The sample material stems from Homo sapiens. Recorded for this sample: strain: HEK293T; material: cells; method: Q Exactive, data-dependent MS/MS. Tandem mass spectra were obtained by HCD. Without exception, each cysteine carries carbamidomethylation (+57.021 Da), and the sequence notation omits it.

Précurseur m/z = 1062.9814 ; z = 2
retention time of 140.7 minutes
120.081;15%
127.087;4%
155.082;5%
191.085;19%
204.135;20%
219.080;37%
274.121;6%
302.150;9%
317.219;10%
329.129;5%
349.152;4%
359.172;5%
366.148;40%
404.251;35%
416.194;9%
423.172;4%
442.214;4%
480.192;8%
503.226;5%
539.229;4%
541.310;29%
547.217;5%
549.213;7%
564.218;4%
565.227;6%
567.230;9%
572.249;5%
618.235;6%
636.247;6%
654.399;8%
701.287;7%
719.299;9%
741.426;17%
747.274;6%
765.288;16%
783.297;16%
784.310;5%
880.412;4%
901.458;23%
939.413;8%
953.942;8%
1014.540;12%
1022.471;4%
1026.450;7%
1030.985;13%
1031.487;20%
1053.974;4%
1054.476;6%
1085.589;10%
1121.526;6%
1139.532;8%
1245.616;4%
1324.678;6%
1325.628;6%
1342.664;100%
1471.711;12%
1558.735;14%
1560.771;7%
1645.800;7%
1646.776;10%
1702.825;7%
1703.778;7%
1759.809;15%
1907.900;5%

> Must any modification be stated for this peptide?
Yes, report oxidation on M1.

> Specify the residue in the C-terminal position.
K = lysine.

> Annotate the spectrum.
204.135 y2 +GK
317.219 y3 +I
404.251 y4 +S
541.310 y5 +H
654.399 y6 +L
741.426 y7 +S
901.458 y8 +C
1014.540 y9 +L
1085.589 y10 +A
1245.616 y11 +C
1342.664 y12 +P
1471.711 y13 +E
1558.735 y14 +S
1759.809 y17 +GGS
880.412 y17++
953.942 y18++ +F
219.080 b2 +M(ox)A
366.148 b3 +F
423.172 b4 +G
480.192 b5 +G
567.230 b6 +S
783.297 b8 +SE
1325.628 y12-NH3
155.082 b2-CH4SO
302.150 b3-CH4SO
359.172 b4-CH4SO
416.194 b5-CH4SO
503.226 b6-CH4SO
549.213 b6-H2O
636.247 b7-H2O
719.299 b8-CH4SO
765.288 b8-H2O
191.085 a2
539.229 a6
1030.985 parent-CH4SO++
1053.974 parent-H2O++
1054.476 parent-NH3++
274.121 int LC
329.129 int PCA
349.152 int FGGS
442.214 int PCAL
120.081 Imm-F
1031.487 parent-CH4SO++ isotope

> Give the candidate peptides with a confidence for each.
- M(ox)AFGGSSEPCALCSLHSIGK | confident

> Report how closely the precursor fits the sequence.
Since the calculated m/z is 1062.9792, the error works out to +2.1 ppm.